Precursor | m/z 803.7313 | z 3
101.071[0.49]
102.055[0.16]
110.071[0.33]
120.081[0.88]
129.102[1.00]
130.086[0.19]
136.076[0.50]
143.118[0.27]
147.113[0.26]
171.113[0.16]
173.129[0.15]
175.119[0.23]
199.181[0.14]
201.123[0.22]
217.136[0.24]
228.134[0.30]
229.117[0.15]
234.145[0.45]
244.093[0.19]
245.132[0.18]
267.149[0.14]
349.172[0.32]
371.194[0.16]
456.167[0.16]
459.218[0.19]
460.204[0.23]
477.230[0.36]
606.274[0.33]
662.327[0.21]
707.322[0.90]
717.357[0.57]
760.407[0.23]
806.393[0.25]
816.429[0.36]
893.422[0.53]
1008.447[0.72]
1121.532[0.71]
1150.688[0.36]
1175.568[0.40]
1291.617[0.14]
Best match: W(+31.99)KVDGVVQSSGILDSVTEQDSK (confidence 80%)
Peaks accounted for: y1 +K (147.11) | y2 +S (234.15) | y3 +D (349.17) | y4 +Q (477.23) | y5 +E (606.27) | y6 +T (707.32) | y7 +V (806.39) | y8 +S (893.42) | y9 +D (1008.45) | y10 +L (1121.53) | b6 (717.36) | b7 +V (816.43) | b11 (1175.57) | y1-H2O (129.10) | y1-NH3 (130.09) | y4-H2O (459.22) | y4-NH3 (460.20) | internal GI-CO (143.12) | internal GI (171.11) | internal VT-CO (173.13) | internal VT (201.12) | internal VQ (228.13) | internal LD (229.12) | internal QD (244.09) | internal VDGV (371.19) | Imm-Q (101.07) | Imm-E (102.06)

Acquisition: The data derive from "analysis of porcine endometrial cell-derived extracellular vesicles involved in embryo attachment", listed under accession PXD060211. The origin of the sample is Sus scrofa domesticus. The study asks how hormone treatment of primary porcine endometrial cells changes the protein cargo of their secreted extracellular vesicles and their effect on embryo attachment. Vesicles from untreated cells and from cells treated with diestrus-like estradiol plus progesterone were compared by proteomics, with three biological replicates per group. Experimental condition: strain: primary endometrial cells; material: extracellular vesicles from cell culture medium; medium: DMEM without fetal bovine serum. For digestion, trypsin was used. Run on Q Exactive.